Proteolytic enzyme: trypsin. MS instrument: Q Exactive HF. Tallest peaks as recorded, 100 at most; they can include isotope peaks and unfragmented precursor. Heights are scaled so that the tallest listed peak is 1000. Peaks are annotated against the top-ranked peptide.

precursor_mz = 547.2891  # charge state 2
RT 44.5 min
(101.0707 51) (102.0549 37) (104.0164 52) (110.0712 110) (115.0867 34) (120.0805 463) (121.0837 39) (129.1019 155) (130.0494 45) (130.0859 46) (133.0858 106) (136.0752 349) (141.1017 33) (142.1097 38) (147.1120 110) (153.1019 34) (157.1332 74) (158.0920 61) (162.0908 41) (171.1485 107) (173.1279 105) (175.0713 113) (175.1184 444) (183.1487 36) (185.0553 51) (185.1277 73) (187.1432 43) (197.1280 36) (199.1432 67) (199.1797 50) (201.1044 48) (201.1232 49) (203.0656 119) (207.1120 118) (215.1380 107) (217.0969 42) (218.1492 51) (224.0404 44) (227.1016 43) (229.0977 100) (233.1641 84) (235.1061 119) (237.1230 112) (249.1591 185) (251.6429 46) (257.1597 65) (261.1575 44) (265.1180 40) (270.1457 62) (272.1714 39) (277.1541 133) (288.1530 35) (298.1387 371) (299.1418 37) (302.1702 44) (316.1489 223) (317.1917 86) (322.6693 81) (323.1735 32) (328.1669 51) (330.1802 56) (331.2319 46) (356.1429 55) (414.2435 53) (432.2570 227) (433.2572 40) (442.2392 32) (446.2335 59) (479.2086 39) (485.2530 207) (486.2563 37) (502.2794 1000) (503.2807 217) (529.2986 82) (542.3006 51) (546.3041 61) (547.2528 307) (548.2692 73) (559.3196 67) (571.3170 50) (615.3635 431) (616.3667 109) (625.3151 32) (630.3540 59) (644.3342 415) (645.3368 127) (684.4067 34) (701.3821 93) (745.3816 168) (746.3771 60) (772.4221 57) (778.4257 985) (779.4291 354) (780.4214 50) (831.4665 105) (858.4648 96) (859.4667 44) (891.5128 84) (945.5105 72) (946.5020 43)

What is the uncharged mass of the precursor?
Multiplying (m/z − 1.00728) by 2 gives a neutral mass of 1092.564 Da.

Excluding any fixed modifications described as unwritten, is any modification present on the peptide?
None to report.

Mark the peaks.
175.1184 is y(1); 502.2794 is y(4); 251.6429 is y(4)++; 615.3635 is y(5); 778.4257 is y(6); 891.5128 is y(7); 203.0656 is b(2); 316.1489 is b(3); 479.2086 is b(4); 158.0920 is y(1)-NH3; 257.1597 is y(2)-NH3; 485.2530 is y(4)-NH3; 185.0553 is b(2)-H2O; 298.1387 is b(3)-H2O; 175.0713 is a(2); 288.1530 is a(3); 173.1279 is int(SI-CO); 201.1044 is int(PM-CO); 201.1232 is int(SI); 229.0977 is int(PM); 249.1591 is int(IY-CO); 277.1541 is int(IY); 328.1669 is int(PMV); 136.0752 is imm. Y; 299.1418 is b(3)-H2O isotope; 486.2563 is y(4)-NH3 isotope; 503.2807 is y(4) isotope; 616.3667 is y(5) isotope; 779.4291 is y(6) isotope

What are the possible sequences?
* DSIYIPMVR	99%

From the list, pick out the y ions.
y1, y4, y5, y6 and y7.

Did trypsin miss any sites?
Missed sites: 0.

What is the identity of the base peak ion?
You are looking at y(4) at m/z 502.2794, which corresponds to the last 4 residues (PMVR), charge 1+.